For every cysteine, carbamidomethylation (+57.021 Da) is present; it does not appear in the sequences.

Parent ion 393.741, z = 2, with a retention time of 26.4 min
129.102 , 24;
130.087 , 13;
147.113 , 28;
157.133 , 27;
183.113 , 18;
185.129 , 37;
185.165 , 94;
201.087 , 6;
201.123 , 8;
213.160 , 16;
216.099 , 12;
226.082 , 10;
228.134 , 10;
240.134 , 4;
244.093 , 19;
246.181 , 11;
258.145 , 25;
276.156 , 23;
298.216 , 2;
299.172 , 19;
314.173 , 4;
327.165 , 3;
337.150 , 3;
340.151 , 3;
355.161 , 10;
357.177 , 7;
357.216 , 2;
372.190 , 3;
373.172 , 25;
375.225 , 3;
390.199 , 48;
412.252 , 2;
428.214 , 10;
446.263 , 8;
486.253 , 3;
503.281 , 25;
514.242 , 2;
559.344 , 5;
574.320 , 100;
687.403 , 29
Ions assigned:
- 129.102: y1-H2O
- 130.087: y1-NH3
- 147.113: y1
- 157.133: LA-CO internal
- 185.129: LA internal
- 185.165: a2
- 213.160: b2
- 216.099: NE-CO internal
- 226.082: NE-H2O internal
- 228.134: LN internal
- 244.093: NE internal
- 258.145: y2-H2O
- 276.156: y2
- 299.172: ALN internal
- 357.177: LNE internal
- 372.190: y3-H2O
- 373.172: y3-NH3
- 390.199: y3
- 428.214: ALNE internal
- 486.253: y4-NH3
- 503.281: y4
- 574.320: y5
- 687.403: y6
Possible peptides: {"VLALNEK": "99%"}
Mods: none | Bonds covered: 6 of 6 | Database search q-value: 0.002 | Neutral mass: 785.467 Da

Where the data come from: Sample conditions: organism: Treponema pedis; material: cell pellet. Digest: trypsin. The spectra were recorded on Q Exactive.